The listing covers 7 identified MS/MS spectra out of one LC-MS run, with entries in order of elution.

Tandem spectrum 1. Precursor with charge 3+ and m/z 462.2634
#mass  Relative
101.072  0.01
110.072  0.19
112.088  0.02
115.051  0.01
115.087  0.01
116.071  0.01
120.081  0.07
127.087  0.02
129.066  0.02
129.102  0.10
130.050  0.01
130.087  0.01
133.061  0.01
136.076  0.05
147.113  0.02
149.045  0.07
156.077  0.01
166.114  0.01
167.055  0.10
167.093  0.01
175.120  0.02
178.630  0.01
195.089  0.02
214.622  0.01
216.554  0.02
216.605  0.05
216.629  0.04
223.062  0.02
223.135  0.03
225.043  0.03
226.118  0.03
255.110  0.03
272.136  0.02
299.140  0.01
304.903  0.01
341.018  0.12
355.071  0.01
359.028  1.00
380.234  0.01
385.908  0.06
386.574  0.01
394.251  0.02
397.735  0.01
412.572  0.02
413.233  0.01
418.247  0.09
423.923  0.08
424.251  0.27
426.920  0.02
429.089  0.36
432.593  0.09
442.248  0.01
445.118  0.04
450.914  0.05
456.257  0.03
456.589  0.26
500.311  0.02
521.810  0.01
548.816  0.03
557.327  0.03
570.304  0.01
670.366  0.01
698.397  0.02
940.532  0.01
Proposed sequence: DRAINKLERRN
Match confidence: fairly confident
Theoretical neutral mass: 1383.7695 Da
Share of listed intensity explained: 16%
Bond coverage: 9 of 10
Source protein: Uncharacterized protein (HERILL_LOCUS11905, A0A7R8UY81)
Neutral mass: 1383.768 Da
Peak assignments: 133.06 is y1, 223.14 is y3^2, 521.81 is y8^2, 557.33 is y9^2, 423.92 is y10^3, 272.14 is b2, 456.26 is b4, 570.30 is b5, 698.40 is b6, 548.82 is b9^2, 115.05 is y1-H2O, 214.62 is y3-NH3^2, 670.37 is y5-NH3, 255.11 is b2-NH3, 397.74 is b7-NH3^2, 456.59 is prec-NH3^3, 112.09 is immonium R-NH3

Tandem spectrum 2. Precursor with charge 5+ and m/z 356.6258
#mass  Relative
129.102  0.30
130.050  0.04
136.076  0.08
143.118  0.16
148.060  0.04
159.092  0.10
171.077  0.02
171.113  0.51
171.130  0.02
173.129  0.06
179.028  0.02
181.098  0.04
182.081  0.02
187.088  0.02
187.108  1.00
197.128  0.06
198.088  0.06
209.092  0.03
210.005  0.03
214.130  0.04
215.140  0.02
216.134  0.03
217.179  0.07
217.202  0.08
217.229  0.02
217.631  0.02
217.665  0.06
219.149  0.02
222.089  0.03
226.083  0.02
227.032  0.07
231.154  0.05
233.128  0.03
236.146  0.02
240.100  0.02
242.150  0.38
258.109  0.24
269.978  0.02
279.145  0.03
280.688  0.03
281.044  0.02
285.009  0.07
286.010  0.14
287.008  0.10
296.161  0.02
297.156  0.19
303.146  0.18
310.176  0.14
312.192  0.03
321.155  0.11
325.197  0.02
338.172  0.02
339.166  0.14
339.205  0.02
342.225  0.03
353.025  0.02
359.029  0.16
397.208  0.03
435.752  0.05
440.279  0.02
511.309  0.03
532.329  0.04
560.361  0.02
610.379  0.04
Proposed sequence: RGKFVKPTLKKVSKY
Match confidence: fairly confident
Theoretical neutral mass: 1778.0931 Da
Share of listed intensity explained: 8%
Bond coverage: 6 of 14
Source protein: Troponin I (HERILL_LOCUS13438, A0A7R8V3H8)
Neutral mass: 1778.093 Da
Peak assignments: 182.08 is y1, 310.18 is y2, 397.21 is y3, 532.33 is y9^2, 214.13 is b2, 342.23 is b3, 325.20 is b3-NH3, 236.15 is b4-H2O^2, 353.03 is prec-H2O^5, 136.08 is immonium Y

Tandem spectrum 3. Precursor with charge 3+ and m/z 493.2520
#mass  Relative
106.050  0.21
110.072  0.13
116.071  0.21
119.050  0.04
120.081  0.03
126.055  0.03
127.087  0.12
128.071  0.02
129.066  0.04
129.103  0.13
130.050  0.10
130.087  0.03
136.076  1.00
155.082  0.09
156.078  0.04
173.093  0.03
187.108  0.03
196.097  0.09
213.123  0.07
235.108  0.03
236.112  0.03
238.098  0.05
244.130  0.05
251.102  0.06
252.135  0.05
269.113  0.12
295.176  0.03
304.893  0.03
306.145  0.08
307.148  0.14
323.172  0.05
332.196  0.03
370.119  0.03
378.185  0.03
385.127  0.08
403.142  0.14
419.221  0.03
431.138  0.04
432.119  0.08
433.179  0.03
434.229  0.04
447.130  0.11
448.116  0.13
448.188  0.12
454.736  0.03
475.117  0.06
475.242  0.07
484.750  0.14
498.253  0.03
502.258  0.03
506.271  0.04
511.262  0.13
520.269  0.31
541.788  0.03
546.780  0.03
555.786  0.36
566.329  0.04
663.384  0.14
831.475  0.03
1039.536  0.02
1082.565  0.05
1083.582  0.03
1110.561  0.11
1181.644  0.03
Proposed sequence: TTSHGRVGATAAVYS
Match confidence: fairly confident
Theoretical neutral mass: 1476.7321 Da
Share of listed intensity explained: 50%
Bond coverage: 6 of 14
Source protein: Histone H2A (HERILL_LOCUS12911, A0A7R8V2G8)
Neutral mass: 1476.734 Da
Peak assignments: 106.05 is y1, 269.11 is y2, 434.23 is b9^2, 484.75 is b10^2, 1039.54 is b11, 520.27 is b11^2, 1110.56 is b12, 555.79 is b12^2, 251.10 is y2-H2O, 511.26 is b11-H2O^2, 546.78 is b12-H2O^2, 129.07 is internal GA, 155.08 is internal AT-H2O, 173.09 is internal AT, 244.13 is internal ATA, 110.07 is immonium H, 136.08 is immonium Y

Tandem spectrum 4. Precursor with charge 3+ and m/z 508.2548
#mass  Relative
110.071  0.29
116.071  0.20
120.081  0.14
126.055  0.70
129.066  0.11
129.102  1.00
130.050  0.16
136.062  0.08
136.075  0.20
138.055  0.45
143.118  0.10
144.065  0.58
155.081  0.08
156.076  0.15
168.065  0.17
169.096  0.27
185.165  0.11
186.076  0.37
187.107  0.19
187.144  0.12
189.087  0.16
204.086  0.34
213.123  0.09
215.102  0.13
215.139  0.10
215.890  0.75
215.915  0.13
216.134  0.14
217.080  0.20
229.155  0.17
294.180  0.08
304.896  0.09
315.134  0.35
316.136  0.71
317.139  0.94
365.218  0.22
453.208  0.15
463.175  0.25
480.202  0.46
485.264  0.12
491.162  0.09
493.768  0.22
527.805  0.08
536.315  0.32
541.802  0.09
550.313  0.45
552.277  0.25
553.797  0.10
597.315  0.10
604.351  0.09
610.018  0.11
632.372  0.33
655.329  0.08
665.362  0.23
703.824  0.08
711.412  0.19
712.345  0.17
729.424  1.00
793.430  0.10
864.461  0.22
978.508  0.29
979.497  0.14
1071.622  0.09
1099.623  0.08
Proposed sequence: VDDSKNAQIVRYD
Match confidence: fairly confident
Theoretical neutral mass: 1521.7423 Da
Share of listed intensity explained: 14%
Bond coverage: 10 of 12
Source protein: Uncharacterized protein (HERILL_LOCUS6154, A0A7R8YRX8)
Neutral mass: 1521.743 Da
Peak assignments: 453.21 is y3, 552.28 is y4, 665.36 is y5, 793.43 is y6, 864.46 is y7, 978.51 is y8, 553.80 is y9^2, 597.32 is y10^2, 712.35 is y12^2, 215.10 is b2, 703.82 is y12-NH3^2, 187.11 is a2, 136.08 is immonium Y

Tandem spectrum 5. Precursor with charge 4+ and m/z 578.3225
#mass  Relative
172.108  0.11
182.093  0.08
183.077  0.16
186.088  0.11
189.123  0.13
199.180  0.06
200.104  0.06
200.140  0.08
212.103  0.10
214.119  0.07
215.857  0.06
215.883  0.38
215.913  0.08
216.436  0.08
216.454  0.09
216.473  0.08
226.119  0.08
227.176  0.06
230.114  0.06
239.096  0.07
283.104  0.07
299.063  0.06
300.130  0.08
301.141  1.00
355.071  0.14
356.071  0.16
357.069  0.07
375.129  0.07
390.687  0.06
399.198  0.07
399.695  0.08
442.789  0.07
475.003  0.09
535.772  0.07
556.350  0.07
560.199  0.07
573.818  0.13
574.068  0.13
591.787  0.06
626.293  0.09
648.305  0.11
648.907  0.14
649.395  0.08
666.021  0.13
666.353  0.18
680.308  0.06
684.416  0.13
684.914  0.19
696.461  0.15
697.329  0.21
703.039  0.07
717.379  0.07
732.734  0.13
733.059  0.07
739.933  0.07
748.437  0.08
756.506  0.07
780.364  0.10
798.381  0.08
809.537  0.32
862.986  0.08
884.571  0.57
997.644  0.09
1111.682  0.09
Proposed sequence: QAGSNKGATQAGQNIGAGRKILLG
Match confidence: fairly confident
Theoretical neutral mass: 2309.2564 Da
Share of listed intensity explained: 42%
Bond coverage: 9 of 23
Neutral mass: 2309.261 Da
Peak assignments: 189.12 is y2, 756.51 is y7, 884.57 is y9, 442.79 is y9^2, 997.64 is y10, 1111.68 is y11, 556.35 is y11^2, 684.42 is y14^2, 748.44 is y15^2, 862.99 is y18^2, 200.10 is b2, 739.93 is y15-NH3^2, 182.09 is b2-H2O, 183.08 is b2-NH3, 626.29 is b7-NH3, 697.33 is b8-NH3, 798.38 is b9-NH3, 399.20 is b9-H2O^2, 399.70 is b9-NH3^2, 591.79 is b13-NH3^2, 648.31 is b14-H2O^2, 172.11 is a2, 573.82 is prec-H2O^4, 574.07 is prec-NH3^4, 186.09 is internal GAG, 212.10 is internal GAT-H2O, 230.11 is internal GAT, 300.13 is internal GQN, 684.91 is y14^2 M+1

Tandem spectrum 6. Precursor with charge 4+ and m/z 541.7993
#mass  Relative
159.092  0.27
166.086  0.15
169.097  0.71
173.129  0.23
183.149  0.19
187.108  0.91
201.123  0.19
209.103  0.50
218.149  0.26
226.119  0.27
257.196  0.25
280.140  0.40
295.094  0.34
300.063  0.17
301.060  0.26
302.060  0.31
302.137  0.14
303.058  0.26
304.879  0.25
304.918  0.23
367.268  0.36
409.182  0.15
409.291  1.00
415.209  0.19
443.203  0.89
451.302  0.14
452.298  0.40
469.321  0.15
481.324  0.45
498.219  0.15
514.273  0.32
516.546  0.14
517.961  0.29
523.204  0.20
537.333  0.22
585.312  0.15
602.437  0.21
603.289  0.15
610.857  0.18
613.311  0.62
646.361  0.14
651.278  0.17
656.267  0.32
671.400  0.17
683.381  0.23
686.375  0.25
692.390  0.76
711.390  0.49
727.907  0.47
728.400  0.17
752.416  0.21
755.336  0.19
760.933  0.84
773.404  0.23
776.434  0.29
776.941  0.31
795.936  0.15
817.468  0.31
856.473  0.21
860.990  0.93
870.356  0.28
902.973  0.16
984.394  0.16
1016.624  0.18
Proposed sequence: HAAYVAPAYGFDLWKKKKA
Match confidence: confident
Theoretical neutral mass: 2163.1629 Da
Share of listed intensity explained: 33%
Bond coverage: 11 of 18
Source protein: Uncharacterized protein (HERILL_LOCUS4050, A0A7R8UHV2)
Neutral mass: 2163.168 Da
Peak assignments: 218.15 is y2, 602.44 is y5, 451.30 is y7^2, 1016.62 is y8, 610.86 is y10^2, 692.39 is y11^2, 727.91 is y12^2, 776.43 is y13^2, 517.96 is y13^3, 209.10 is b2, 280.14 is b3, 443.20 is b4, 613.31 is b6, 201.12 is y2-NH3, 683.38 is y11-H2O^2, 415.21 is a4, 585.31 is a6, 651.28 is internal PAYGFD, 159.09 is immonium W, 776.94 is y13^2 M+1

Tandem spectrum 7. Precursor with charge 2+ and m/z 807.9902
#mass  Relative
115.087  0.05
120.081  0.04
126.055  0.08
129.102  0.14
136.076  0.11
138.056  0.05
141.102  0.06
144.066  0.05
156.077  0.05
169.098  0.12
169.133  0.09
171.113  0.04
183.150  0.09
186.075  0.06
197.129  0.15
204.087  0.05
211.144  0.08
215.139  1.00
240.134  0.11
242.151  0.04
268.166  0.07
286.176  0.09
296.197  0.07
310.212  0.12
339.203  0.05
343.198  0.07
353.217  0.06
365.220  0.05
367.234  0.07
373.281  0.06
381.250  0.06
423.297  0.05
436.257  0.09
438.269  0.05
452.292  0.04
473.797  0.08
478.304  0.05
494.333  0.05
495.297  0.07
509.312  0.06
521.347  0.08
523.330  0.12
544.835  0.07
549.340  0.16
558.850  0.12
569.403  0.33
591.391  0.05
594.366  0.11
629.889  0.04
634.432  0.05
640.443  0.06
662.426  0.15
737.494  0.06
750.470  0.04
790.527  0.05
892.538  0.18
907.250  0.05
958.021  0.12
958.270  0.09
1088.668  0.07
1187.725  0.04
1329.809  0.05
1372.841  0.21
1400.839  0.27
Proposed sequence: AAPIVAARAAPVVAAAPV
Match confidence: confident
Theoretical neutral mass: 1613.9617 Da
Share of listed intensity explained: 53%
Bond coverage: 13 of 17
Source protein: Larval cuticle protein A2B (HERILL_LOCUS6310, A0A7R8YT67)
Neutral mass: 1613.966 Da
Peak assignments: 215.14 is y2, 286.18 is y3, 240.13 is b3, 353.22 is b4, 452.29 is b5, 523.33 is b6, 594.37 is b7, 750.47 is b8, 892.54 is b10, 495.30 is b11^2, 1088.67 is b12, 544.84 is b12^2, 1187.73 is b13, 629.89 is b14^2, 1329.81 is b15, 1400.84 is b16, 197.13 is y2-H2O, 268.17 is y3-H2O, 339.20 is y4-H2O, 115.09 is a2, 1372.84 is a16, 242.15 is internal VAA, 296.20 is internal PVV, 310.21 is internal PIV, 367.23 is internal APVV, 381.25 is internal APIV, 438.27 is internal PVVAA, 509.31 is internal PVVAAA

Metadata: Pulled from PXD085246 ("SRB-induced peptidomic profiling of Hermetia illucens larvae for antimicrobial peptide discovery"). Organism(s): Hermetia illucens. Conditions of this sample: material: whole larvae; time: fifth-instar larvae, 24 h after challenge; treatment: untreated control; extract: 8 M urea lysate, ultrafiltration filtrate (peptides). Keep in mind that nobody digested this sample with a protease before measuring it. The fragmentation method was HCD, and the measurements were made on Q Exactive HF-X.